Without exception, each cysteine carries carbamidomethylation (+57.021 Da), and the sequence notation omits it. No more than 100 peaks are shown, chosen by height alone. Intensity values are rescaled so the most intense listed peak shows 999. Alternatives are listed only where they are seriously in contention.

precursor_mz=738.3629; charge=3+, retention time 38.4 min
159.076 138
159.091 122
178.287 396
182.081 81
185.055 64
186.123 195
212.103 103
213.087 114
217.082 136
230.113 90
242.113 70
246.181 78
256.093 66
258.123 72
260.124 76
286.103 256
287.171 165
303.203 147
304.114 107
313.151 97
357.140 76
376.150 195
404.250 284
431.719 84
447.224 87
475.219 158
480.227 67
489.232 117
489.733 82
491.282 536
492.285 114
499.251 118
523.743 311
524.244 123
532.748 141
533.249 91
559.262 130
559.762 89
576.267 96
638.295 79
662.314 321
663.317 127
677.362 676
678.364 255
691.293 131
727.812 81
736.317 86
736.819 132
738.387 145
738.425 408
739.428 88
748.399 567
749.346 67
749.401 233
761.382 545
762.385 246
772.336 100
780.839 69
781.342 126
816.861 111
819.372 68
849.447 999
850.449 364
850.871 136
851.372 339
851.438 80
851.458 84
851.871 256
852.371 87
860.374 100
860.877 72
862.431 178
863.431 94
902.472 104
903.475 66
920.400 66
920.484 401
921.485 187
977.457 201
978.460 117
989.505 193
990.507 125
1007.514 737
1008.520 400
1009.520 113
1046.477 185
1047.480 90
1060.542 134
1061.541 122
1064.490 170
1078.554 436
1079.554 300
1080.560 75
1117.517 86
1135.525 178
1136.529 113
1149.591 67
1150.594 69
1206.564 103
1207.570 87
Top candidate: TGKPDYVTDSAASATAWSTGVK 99%
Modified residues: none
Error: +0.9 ppm
Backbone bonds with an ion: 18 of 21
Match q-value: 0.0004
Observed mass: 2212.067 Da
Residues whose order the peaks leave open: T1-G2, P4-D5, V21-K22
Fragment annotation:
159.08: b2
159.09: imm. W
186.12: int GK
212.10: int SAA-H2O
213.09: int PD
217.08: int TD
230.11: int SAA
242.11: int SAT-H2O
246.18: y2
258.12: int AW
260.12: int SAT
286.10: int TDS-H2O
287.17: b3
303.20: y3
304.11: int TDS
376.15: int PDY
404.25: y4
431.72: b8^2
475.22: int PDYV
480.23: b9-H2O^2
489.23: b9^2
489.73: b9^2 13C
491.28: y5
492.29: y5 13C
499.25: b5
523.74: b10-H2O^2
524.24: b10-H2O^2 13C
532.75: b10^2
533.25: b10^2 13C
559.26: b11-H2O^2
559.76: b11-H2O^2 13C
576.27: int PDYVT
638.30: b13-H2O^2
662.31: b6
663.32: b6 13C
677.36: y6
678.36: y6 13C
691.29: int PDYVTD
748.40: y7
749.40: y7 13C
761.38: b7
762.39: b7 13C
849.45: y8
850.45: y8 13C
862.43: b8
863.43: b8 13C
902.47: y9-H2O
903.48: y9-H2O 13C
920.48: y9
921.49: y9 13C
977.46: b9
978.46: b9 13C
989.51: y10-H2O
990.51: y10-H2O 13C
1007.51: y10
1008.52: y10 13C
1009.52: y10 13C2
1046.48: b10-H2O
1047.48: b10-H2O 13C
1060.54: y11-H2O
1061.54: y11-H2O 13C
1064.49: b10
1078.55: y11
1079.55: y11 13C
1080.56: y11 13C2
1117.52: b11-H2O
1135.53: b11
1136.53: b11 13C
1149.59: y12
1150.59: y12 13C
1206.56: b12
1207.57: b12 13C

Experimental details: This one is from Escherichia coli. Sample conditions: run type: fraction series; strain: K12; material: affinity pull-down eluate from cell lysate; genotype: SPA-tagged yacL; treatment: anti-FLAG pull-down, bait YacL; extract: sulfo-SDA crosslinked tryptic peptides, peptide size exclusion fraction; fraction: SEC fraction 09. Peptides were produced with trypsin as the protease. Spectrometer: Orbitrap Fusion Lumos.